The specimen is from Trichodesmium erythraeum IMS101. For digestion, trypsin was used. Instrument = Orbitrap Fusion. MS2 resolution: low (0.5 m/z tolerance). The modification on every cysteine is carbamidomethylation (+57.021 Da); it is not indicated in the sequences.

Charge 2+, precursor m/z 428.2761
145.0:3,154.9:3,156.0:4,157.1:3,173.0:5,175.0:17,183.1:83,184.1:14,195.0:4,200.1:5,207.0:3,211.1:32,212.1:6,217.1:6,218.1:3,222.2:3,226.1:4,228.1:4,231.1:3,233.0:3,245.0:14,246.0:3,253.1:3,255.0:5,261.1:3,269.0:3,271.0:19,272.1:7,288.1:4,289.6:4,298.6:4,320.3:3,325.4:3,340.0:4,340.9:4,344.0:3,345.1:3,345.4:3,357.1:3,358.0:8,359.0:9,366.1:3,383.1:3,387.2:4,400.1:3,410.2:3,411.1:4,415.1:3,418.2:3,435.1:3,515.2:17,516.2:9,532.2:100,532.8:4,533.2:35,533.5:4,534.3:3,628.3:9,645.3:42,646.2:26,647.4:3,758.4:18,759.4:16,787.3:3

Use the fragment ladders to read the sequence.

The precursor m/z of 428.2761 at charge 2+ translates to a neutral mass of 854.538 Da.

y series from the C-terminal end, starting value H2O + H+ (19.018):
y1 175.0: +156.0 = R
y2 288.1: +113.1 = L/I
y3 435.1: +147.0 = F
y4 532.2: +97.1 = P
y5 645.3: +113.1 = L/I
y6 758.4: +113.1 = L/I
Between the last y ion and the whole peptide (MH+): 97.1 = P

Peptide matched to the spectrum: PIIPFIR, computed mass 854.538 Da. Caveat: nothing in these steps tells L from I.

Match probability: 99%
Annotated peaks: y1 = 175.0 | a2 = 183.1 | b2 = 211.1 | y2-17 = 271.0 | y2 = 288.1 | y3-17 = 418.2 | y3 = 435.1 | y4-17 = 515.2 | y4 = 532.2 | y5-17 = 628.3 | y5 = 645.3 | y6 = 758.4